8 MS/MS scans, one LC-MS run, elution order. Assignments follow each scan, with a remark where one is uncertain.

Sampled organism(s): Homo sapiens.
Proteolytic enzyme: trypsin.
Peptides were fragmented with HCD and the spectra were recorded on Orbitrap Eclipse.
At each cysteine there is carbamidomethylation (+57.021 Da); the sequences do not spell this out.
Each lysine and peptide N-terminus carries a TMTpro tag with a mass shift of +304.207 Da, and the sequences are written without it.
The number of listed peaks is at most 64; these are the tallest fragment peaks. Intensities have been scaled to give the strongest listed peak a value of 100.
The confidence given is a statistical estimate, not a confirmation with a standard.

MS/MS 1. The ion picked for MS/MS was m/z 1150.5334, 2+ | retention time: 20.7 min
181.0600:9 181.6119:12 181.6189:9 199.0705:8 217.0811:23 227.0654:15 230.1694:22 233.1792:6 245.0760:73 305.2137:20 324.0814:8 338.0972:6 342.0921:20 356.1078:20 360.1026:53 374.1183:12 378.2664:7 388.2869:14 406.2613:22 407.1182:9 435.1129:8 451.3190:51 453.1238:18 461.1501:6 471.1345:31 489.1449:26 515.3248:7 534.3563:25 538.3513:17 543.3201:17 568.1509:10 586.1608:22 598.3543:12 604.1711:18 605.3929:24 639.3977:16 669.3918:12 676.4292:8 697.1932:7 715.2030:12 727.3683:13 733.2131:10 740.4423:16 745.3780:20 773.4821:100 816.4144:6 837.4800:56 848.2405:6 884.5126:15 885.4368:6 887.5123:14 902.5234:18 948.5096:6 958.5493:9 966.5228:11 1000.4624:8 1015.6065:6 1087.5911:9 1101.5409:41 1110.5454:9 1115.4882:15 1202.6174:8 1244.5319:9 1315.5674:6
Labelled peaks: 451.3190 is y1 +K | 538.3513 is y2 +S | 639.3977 is y3 +T | 740.4423 is y4 +T | 887.5123 is y5 +F | 958.5493 is y6 +A | 1087.5911 is y7 +E | 1202.6174 is y8 +D | 406.2613 is b1 +T | 543.3201 is b2 +H | 745.3780 is b4 +SD | 816.4144 is b5 +A | 727.3683 is b4-H2O | 885.4368 is b6-H3PO4 | 1000.4624 is b7-H3PO4 | 1115.4882 is b8-H3PO4 | 1244.5319 is b9-H3PO4 | 1315.5674 is b10-H3PO4 | 378.2664 is a1 | 515.3248 is a2 | 1101.5409 is prec-H3PO4^2 | 342.0921 is internal DDE-H2O | 360.1026 is internal DDE | 305.2137 is intact tag
Proposed peptides: {"THSDAS(+79.97)DDEAFTTSK": "almost certain, 99%"}
Modified residues: phosphorylation on S6; Formula: C81[13C]14H149N20[15N]4O39P; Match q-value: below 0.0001; Protein: Rho GTPase-activating protein 5 (ARHGAP5, Q13017); Species: Homo sapiens

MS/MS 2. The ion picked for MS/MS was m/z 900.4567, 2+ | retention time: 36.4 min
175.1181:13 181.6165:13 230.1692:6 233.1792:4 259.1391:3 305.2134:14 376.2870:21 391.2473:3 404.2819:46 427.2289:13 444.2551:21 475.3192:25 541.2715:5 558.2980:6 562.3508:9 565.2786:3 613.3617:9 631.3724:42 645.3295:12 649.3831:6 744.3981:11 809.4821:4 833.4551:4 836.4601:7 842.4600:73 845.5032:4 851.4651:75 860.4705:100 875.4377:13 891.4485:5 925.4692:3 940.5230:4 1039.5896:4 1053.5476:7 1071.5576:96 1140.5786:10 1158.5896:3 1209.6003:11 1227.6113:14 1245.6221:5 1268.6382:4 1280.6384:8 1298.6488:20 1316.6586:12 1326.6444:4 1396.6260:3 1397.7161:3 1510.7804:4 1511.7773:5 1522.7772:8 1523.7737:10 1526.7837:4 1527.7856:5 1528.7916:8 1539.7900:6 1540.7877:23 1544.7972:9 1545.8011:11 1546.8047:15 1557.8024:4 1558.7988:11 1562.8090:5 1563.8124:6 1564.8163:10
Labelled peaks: 175.1181 is y1 +R | 444.2551 is y4 +PAT | 558.2980 is y5 +N | 645.3295 is y6 +S | 744.3981 is y7 +V | 875.4377 is y8 +M | 1071.5576 is y10 +PV | 1396.6260 is y13 +ASS(+79.97) | 404.2819 is b1 +V | 475.3192 is b2 +A | 562.3508 is b3 +S | 925.4692 is b6 +S(+79.97)PV | 259.1391 is y2-NH3 | 427.2289 is y4-NH3 | 541.2715 is y5-NH3 | 1053.5476 is y10-H2O | 1140.5786 is y11-H3PO4 | 1227.6113 is y12-H3PO4 | 1298.6488 is y13-H3PO4 | 631.3724 is b4-H3PO4 | 376.2870 is a1 | 851.4651 is prec-H3PO4^2 | 891.4485 is prec-H2O^2 | 305.2134 is intact tag
Proposed peptides: {"VASS(+79.97)PVMVSNPATR": "almost certain, 99%"}
Modified residues: phosphorylation on S4; Formula: C67[13C]7H128N19[15N]2O26PS; Protein: Host cell factor 1 (HCFC1, P51610); Species: Homo sapiens

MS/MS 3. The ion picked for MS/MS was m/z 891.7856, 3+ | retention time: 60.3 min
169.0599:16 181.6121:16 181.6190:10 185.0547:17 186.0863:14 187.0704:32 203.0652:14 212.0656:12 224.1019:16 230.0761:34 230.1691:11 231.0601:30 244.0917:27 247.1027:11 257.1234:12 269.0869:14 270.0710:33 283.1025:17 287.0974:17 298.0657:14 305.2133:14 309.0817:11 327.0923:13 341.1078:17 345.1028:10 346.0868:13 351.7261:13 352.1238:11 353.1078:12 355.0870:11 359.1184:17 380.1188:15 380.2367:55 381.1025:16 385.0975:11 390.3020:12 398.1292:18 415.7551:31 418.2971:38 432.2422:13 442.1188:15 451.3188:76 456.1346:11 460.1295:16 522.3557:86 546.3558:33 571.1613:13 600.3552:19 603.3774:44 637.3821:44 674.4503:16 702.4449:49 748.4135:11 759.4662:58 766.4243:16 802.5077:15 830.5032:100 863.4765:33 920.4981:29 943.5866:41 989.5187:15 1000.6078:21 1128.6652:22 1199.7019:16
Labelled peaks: 451.3188 is y1 +K | 522.3557 is y2 +A | 637.3821 is y3 +D | 766.4243 is y4 +E | 863.4765 is y5 +P | 432.2422 is y5^2 | 920.4981 is y6 +G | 418.2971 is b1 +L | 546.3558 is b2 +Q | 603.3774 is b3 +G | 702.4449 is b4 +V | 759.4662 is b5 +G | 830.5032 is b6 +A | 943.5866 is b7 +L | 1000.6078 is b8 +G | 1128.6652 is b9 +Q | 1199.7019 is b10 +A | 748.4135 is y4-H2O | 989.5187 is y7-H3PO4 | 390.3020 is a1 | 674.4503 is a4 | 802.5077 is a6 | 185.0547 is internal SD-H2O | 186.0863 is internal QG | 187.0704 is internal DA | 203.0652 is internal SD | 230.0761 is internal DN | 257.1234 is internal GQA | 305.2133 is intact tag
Proposed peptides: {"LQGVGALGQAASDNS(+79.97)GPEDAK": "more likely than not, 80%", "LQGVGALGQAAS(+79.97)DNSGPEDAK": "less likely, 20%"}

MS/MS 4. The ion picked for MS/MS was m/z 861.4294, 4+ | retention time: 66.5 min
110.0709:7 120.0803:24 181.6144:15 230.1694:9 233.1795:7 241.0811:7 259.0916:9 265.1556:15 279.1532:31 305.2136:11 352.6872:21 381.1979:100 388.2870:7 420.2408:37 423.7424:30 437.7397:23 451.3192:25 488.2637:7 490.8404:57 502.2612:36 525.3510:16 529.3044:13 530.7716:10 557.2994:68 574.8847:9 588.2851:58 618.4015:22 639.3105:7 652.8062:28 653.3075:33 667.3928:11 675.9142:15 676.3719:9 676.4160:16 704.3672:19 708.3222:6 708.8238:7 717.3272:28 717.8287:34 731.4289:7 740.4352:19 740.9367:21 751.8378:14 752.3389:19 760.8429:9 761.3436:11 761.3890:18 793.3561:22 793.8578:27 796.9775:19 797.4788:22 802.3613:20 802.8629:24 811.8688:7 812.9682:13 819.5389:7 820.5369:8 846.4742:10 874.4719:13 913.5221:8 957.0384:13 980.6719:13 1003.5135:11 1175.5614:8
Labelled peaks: 451.3192 is y1 +K | 980.6719 is y3 +PK | 490.8404 is y3^2 | 667.3928 is y6^2 +SVS(+79.97) | 420.2408 is b1 +D | 557.2994 is b2 +H | 279.1532 is b2^2 | 704.3672 is b3 +F | 352.6872 is b3^2 | 761.3890 is b4 +G | 381.1979 is b4^2 | 874.4719 is b5 +L | 437.7397 is b5^2 | 1003.5135 is b6 +E | 502.2612 is b6^2 | 530.7716 is b7^2 +G | 1175.5614 is b8 +D | 588.2851 is b8^2 | 652.8062 is b9^2 +E | 717.3272 is b10^2 +E | 760.8429 is b11^2 +S | 525.3510 is y4-H3PO4^2 | 574.8847 is y5-H3PO4^2 | 618.4015 is y6-H3PO4^2 | 675.9142 is y7-H3PO4^2 | 740.4352 is y8-H3PO4^2 | 796.9775 is y9-H3PO4^2 | 708.3222 is b10-H2O^2 | 751.8378 is b11-H2O^2 | 802.3613 is b12-H2O^2 | 529.3044 is a2 | 676.3719 is a3 | 846.4742 is a5 | 241.0811 is internal EE-H2O | 259.0916 is internal EE | 110.0709 is immonium H | 120.0803 is immonium F | 305.2136 is intact tag | 653.3075 is b9^2 M+1 | 676.4160 is y7-H3PO4^2 M+1 | 708.8238 is b10-H2O^2 M+1 | 717.8287 is b10^2 M+1 | 740.9367 is y8-H3PO4^2 M+1 | 752.3389 is b11-H2O^2 M+1 | 761.3436 is b11^2 M+1 | 797.4788 is y9-H3PO4^2 M+1 | 802.8629 is b12-H2O^2 M+1
Proposed peptides: {"DHFGLEGDEESTMLEDSVS(+79.97)PKK": "almost certain, 99%"}
Modified residues: phosphorylation on S19; Formula: C127[13C]21H236N29[15N]6O53PS; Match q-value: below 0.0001; Protein: Talin-1 (TLN1, Q9Y490); Species: Homo sapiens

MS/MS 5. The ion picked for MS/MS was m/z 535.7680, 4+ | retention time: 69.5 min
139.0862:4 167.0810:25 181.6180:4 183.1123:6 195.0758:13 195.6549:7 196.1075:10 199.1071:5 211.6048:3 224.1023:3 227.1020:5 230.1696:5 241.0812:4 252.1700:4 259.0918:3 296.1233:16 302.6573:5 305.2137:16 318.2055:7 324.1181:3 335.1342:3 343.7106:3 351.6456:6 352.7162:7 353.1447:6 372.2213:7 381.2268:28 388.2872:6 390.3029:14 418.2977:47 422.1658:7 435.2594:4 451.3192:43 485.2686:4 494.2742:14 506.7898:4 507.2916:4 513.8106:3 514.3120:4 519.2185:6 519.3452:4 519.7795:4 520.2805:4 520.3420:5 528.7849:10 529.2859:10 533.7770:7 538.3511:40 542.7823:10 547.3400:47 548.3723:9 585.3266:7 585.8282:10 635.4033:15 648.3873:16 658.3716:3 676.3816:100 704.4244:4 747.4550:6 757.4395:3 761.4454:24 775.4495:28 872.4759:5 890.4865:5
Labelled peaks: 451.3192 is y1 +K | 538.3511 is y2 +S | 635.4033 is y3 +P | 318.2055 is y3^2 | 418.2977 is b1 +I | 547.3400 is b2 +E | 676.3816 is b3 +E | 775.4495 is b4 +V | 520.3420 is y2-H2O | 704.4244 is y4-H3PO4 | 352.7162 is y4-H3PO4^2 | 761.4454 is y5-H3PO4 | 381.2268 is y5-H3PO4^2 | 890.4865 is y6-H3PO4 | 494.2742 is y7-H3PO4^2 | 658.3716 is b3-H2O | 757.4395 is b4-H2O | 390.3029 is a1 | 519.3452 is a2 | 648.3873 is a3 | 747.4550 is a4 | 199.1071 is internal PE-CO | 227.1020 is internal PE | 241.0812 is internal EE-H2O | 259.0918 is internal EE | 305.2137 is intact tag
Proposed peptides: {"IEEVLS(+79.97)PEGS(+79.97)PSK": "almost certain, 99%"}
Modified residues: phosphorylation on S6 and phosphorylation on S10; Formula: C75[13C]14H150N16[15N]4O35P2; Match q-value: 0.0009; Protein: Gamma-adducin (ADD3, Q9UEY8); Species: Homo sapiens

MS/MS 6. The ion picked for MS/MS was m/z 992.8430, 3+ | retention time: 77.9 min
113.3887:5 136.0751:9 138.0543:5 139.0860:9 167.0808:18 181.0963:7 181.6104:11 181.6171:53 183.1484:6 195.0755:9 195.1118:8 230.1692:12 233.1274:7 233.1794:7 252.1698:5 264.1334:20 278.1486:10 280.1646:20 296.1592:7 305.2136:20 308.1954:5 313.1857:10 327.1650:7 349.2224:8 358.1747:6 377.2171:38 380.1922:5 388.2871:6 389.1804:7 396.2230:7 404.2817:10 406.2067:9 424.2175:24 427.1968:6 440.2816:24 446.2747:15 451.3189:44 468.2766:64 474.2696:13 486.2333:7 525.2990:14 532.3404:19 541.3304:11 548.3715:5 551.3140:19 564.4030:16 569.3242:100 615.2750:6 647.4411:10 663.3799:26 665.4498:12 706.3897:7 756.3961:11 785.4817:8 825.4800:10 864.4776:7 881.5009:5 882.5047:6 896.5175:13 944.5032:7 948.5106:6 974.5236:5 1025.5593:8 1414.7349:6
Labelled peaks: 451.3189 is y1 +K | 564.4030 is y2 +L | 665.4498 is y3 +T | 825.4800 is y4 +C | 896.5175 is y5 +A | 1025.5593 is y6 +E | 468.2766 is b1 +Y | 569.3242 is b2 +T | 864.4776 is b5 +PPT | 647.4411 is y3-H2O | 551.3140 is b2-H2O | 974.5236 is b6-H2O | 440.2816 is a1 | 541.3304 is a2 | 278.1486 is internal TPP-H2O | 296.1592 is internal TPP | 308.1954 is internal PPI | 327.1650 is internal PTQ | 358.1747 is internal PPY | 389.1804 is internal PYQ | 424.2175 is internal PPTQ | 486.2333 is internal PPYQ | 615.2750 is internal PPYQE | 136.0751 is immonium Y | 305.2136 is intact tag
Proposed peptides: {"YTPPTQPPIS(+79.97)PPYQEACTLK": "more likely than not, 80%", "YTPPTQPPISPPY(+79.97)QEACTLK": "less likely, 5%"}
Protein: tRNA (cytidine(32)/guanosine(34)-2'-O)-methyltransferase (FTSJ1, Q9UET6); Species: Homo sapiens

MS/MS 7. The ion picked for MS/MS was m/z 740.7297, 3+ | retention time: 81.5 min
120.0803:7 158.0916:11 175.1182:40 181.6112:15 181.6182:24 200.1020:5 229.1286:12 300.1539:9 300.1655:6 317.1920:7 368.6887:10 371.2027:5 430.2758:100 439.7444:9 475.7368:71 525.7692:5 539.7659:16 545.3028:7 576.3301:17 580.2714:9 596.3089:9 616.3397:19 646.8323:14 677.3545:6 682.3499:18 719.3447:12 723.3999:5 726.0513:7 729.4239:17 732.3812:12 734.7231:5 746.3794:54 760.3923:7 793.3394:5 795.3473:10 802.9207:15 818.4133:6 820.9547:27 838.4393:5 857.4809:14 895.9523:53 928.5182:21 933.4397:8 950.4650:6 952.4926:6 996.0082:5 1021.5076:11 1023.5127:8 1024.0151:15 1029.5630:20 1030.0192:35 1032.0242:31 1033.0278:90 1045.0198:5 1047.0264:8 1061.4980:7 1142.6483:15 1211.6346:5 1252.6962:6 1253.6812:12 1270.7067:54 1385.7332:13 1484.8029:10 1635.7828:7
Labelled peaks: 175.1182 is y1 +R | 317.1920 is y3 +AA | 430.2758 is y4 +L | 545.3028 is y5 +D | 616.3397 is y6 +A | 729.4239 is y7 +L | 857.4809 is y8 +Q | 928.5182 is y9 +A | 1029.5630 is y10 +T | 1142.6483 is y11 +L | 1270.7067 is y12 +Q | 1385.7332 is y13 +D | 1484.8029 is y14 +V | 820.9547 is y15^2 +R | 580.2714 is b2 +CD | 368.6887 is b3^2 +R | 950.4650 is b5 +VD | 475.7368 is b5^2 | 539.7659 is b6^2 +Q | 596.3089 is b7^2 +L | 646.8323 is b8^2 +T | 682.3499 is b9^2 +A | 746.3794 is b10^2 +Q | 802.9207 is b11^2 +L | 838.4393 is b12^2 +A | 895.9523 is b13^2 +D | 952.4926 is b14^2 +L | 158.0916 is y1-NH3 | 229.1286 is y2-NH3 | 300.1655 is y3-NH3 | 1252.6962 is y12-H2O | 1253.6812 is y12-NH3 | 719.3447 is b3-NH3 | 818.4133 is b4-NH3 | 933.4397 is b5-NH3 | 1061.4980 is b6-NH3 | 734.7231 is prec-H2O^3 | 200.1020 is internal AQ | 300.1539 is internal LAD | 371.2027 is internal DRV
Proposed peptides: {"CDRVDQLTAQLADLAAR": "almost certain, 99%"}
Modified residues: only the fixed ones; Formula: C86[13C]7H159N27[15N]2O31S; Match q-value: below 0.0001; Protein: Vinculin (VCL, P18206); Species: Homo sapiens

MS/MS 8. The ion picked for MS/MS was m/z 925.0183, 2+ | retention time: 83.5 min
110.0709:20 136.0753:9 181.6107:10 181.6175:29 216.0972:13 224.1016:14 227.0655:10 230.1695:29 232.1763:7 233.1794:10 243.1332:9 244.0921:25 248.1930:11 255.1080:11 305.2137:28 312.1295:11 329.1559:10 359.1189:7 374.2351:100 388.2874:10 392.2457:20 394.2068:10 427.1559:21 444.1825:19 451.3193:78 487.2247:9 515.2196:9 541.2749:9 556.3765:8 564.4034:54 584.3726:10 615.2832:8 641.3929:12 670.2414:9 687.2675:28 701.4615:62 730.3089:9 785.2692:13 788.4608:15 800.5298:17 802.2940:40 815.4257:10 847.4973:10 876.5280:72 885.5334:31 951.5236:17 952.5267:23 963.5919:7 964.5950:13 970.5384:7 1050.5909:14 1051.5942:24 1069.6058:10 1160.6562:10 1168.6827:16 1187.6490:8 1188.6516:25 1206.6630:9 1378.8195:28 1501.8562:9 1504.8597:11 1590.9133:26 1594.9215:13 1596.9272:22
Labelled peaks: 451.3193 is y1 +K | 564.4034 is y2 +L | 701.4615 is y3 +H | 800.5298 is y4 +V | 963.5919 is y5 +Y | 584.3726 is b3-H3PO4 | 641.3929 is b4-H3PO4 | 788.4608 is b5-H3PO4 | 951.5236 is b6-H3PO4 | 1050.5909 is b7-H3PO4 | 1187.6490 is b8-H3PO4 | 541.2749 is a2 | 110.0709 is immonium H | 136.0753 is immonium Y | 305.2137 is intact tag
Proposed peptides: {"S(+79.97)PLGFYVHLK": "almost certain, 99%"}
Modified residues: phosphorylation on S1; Formula: C73[13C]14H136N15[15N]4O22P; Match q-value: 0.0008; Protein: RNA-binding protein 12B (RBM12B, Q8IXT5); Species: Homo sapiens